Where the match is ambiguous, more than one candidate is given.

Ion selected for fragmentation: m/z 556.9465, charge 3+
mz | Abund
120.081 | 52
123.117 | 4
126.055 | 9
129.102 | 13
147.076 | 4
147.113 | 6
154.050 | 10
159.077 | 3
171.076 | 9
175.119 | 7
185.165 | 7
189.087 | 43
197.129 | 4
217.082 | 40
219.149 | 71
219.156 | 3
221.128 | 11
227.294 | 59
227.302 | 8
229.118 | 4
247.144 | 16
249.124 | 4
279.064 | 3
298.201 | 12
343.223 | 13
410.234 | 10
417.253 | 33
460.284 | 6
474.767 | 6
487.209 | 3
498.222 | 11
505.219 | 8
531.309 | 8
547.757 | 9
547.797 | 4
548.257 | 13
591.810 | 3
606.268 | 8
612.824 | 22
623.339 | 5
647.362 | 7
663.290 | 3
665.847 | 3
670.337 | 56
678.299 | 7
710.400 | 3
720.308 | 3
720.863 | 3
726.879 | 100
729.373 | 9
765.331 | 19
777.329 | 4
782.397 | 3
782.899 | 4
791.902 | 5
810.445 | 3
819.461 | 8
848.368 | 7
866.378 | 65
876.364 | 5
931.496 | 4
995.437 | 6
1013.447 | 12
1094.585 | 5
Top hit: SELDM[Dioxidation]LDIREIFR, 90%
PTMs: dioxidation on M5
Elemental formula: C71H117N19O25S
Calculated mass: 1667.8189 Da
Mass error: -0.7 ppm
Source protein: Annexin A6 (ANXA6, P08133)
Taxon: Homo sapiens
Ions assigned:
ion	m/z
y1	175.119
y6++	417.253
y7++	474.767
y8++	531.309
y9++	612.824
y10++	670.337
y11++	726.879
b2	217.082
y7-NH3	931.496
y12-H2O++	782.397
a2	189.087
int LD	229.118
int DM[Dioxidation]	279.064
imm. F	120.081
y12-H2O++ isotope	782.899

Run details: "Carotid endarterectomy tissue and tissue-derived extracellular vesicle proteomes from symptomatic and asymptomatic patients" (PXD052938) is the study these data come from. Sample organism: Homo sapiens. Digestion was done with trypsin. The fragmentation method was HCD, and the measurements were made on Orbitrap Exploris 480.